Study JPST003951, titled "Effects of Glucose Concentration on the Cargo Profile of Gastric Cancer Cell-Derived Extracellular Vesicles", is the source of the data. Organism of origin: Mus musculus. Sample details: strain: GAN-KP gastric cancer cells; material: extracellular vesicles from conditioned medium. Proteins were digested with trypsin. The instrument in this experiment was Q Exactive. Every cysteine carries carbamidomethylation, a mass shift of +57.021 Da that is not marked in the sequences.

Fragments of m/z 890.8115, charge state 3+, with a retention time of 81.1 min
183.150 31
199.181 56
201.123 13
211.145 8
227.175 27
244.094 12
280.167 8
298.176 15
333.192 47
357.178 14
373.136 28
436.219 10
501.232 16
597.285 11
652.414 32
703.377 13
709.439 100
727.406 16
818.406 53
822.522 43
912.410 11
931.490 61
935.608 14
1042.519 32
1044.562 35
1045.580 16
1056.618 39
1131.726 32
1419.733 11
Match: IIASDNLWEPISSSLLLDQELWK (prob. 0.90)
PTMs: none | Explained intensity: 60% | From protein: Galactocerebrosidase (Galc, P54818) | Species: Mus musculus | Precursor neutral mass: 2669.413 Da
Peak labels:
m/z 183.150: internal-PI-CO
m/z 199.181: a2
m/z 201.123: internal-IS
m/z 211.145: internal-PI
m/z 227.175: b2
m/z 244.094: internal-DQ
m/z 280.167: internal-PIS-H2O
m/z 298.176: internal-PIS
m/z 333.192: y2
m/z 357.178: internal-LDQ
m/z 373.136: internal-DQE
m/z 597.285: b6-NH3
m/z 703.377: y5
m/z 727.406: b7
m/z 818.406: y6
m/z 931.490: y7
m/z 1042.519: b9
m/z 1044.562: y8